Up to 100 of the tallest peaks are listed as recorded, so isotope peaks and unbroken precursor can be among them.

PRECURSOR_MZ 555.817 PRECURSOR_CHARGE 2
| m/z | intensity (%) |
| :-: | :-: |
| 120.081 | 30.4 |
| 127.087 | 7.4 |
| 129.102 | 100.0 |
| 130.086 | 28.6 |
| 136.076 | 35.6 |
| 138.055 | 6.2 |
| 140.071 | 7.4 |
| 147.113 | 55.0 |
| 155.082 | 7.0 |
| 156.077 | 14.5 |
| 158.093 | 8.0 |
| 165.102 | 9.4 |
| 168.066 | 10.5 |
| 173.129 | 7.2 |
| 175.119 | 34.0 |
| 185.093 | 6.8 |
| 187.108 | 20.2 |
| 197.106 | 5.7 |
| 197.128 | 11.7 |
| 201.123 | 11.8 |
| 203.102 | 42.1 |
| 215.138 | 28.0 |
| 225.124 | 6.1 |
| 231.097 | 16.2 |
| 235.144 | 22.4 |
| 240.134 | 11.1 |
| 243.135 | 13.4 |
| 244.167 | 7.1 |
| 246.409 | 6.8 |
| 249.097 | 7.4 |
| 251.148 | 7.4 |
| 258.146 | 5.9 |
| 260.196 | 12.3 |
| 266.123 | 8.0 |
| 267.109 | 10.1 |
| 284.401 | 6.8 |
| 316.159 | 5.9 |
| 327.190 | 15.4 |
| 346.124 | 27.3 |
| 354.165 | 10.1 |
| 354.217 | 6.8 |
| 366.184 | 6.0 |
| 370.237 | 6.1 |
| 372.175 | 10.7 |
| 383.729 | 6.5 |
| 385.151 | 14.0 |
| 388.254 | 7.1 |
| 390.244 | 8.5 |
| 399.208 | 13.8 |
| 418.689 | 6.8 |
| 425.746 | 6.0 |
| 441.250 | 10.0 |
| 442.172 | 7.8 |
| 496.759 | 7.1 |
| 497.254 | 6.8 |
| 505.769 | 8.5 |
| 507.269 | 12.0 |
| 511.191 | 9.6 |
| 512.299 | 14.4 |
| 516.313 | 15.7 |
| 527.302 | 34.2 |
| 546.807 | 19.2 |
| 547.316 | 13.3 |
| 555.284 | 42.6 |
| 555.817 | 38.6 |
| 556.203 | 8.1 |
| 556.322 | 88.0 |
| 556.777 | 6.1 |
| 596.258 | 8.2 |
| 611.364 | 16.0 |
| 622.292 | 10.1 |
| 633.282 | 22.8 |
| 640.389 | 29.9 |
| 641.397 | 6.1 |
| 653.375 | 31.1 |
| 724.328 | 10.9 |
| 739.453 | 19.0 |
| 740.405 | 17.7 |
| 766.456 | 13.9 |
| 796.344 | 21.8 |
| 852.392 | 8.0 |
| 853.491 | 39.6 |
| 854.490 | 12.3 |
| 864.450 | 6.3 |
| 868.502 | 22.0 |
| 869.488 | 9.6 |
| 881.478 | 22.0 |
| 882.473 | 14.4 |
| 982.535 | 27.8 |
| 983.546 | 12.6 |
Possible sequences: {"KELLDLSHR": "99%"}
PTMs: none; Elemental formula: C48H83N15O15; Matched intensity: 17%; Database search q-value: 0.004; Observed mass: 1109.619 Da; Order taken from the database: L4-D5, S7-H8
Fragment ions:
y1-17: 158.09
y1: 175.12
b2-18: 240.13
b2: 258.15
y3: 399.21
y4: 512.30
prec-18^2+: 546.81
prec^2+: 555.82
y6: 740.41
y7: 853.49
y7 isotope: 854.49
y8: 982.54
y8 isotope: 983.55

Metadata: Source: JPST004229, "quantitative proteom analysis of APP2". In terms of species, the sample is from Arabidopsis thaliana. The protein sample was treated with trypsin for digestion. Precursors were fragmented using HCD; instrument: Orbitrap Exploris 480.